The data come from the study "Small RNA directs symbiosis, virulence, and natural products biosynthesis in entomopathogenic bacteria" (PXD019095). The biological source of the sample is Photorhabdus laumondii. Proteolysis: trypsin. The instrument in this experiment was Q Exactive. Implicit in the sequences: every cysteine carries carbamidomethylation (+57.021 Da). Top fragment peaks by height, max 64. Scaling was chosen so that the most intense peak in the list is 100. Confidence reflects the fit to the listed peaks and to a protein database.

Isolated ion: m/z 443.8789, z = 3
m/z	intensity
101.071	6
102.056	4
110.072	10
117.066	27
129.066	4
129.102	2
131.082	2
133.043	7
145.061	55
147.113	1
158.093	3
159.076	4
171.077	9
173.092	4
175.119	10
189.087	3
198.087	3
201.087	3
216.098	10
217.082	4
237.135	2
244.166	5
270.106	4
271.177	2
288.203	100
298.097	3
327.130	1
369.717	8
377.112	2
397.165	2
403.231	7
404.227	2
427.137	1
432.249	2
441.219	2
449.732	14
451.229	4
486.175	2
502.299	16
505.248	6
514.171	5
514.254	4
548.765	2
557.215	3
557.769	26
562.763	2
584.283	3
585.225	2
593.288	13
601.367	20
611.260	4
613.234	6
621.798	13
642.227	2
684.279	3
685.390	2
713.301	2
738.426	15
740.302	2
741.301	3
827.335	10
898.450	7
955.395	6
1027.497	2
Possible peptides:
* SGASECHVVDLR - 0.99
Modifications: only the fixed ones | Chemical formula: C53H88N18O20S | Calculated mass: 1328.6143 Da | Precursor error: +0.4 ppm | Share of listed intensity explained: 85% | Bond coverage: 11 of 11 | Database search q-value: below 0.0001 | Measured neutral mass: 1328.615 Da
Peak labels: GA-CO internal = 101.071 | imm. E = 102.056 | imm. H = 110.072 | a2 = 117.066 | GA internal = 129.066 | AS-CO internal = 131.082 | imm. C(cam) = 133.043 | b2 = 145.061 | y1-NH3 = 158.093 | AS internal = 159.076 | y1 = 175.119 | SE-CO internal = 189.087 | b3-H2O = 198.087 | b3 = 216.098 | SE internal = 217.082 | HV internal = 237.135 | CH-CO internal = 270.106 | y2-NH3 = 271.177 | y2 = 288.203 | CH internal = 298.097 | y6^2 = 369.717 | SEC internal = 377.112 | CHV internal = 397.165 | y3 = 403.231 | y3 M+1 = 404.227 | ECH internal = 427.137 | y7-NH3^2 = 441.219 | y7^2 = 449.732 | HVVD internal = 451.229 | y4 = 502.299 | y8-H2O^2 = 505.248 | SECH internal = 514.171 | y8^2 = 514.254 | y9-H2O^2 = 548.765 | y9^2 = 557.769 | y10-H2O^2 = 584.283 | y10^2 = 593.288 | y5 = 601.367 | y11^2 = 621.798 | y6 = 738.426 | y7 = 898.450 | y8 = 1027.497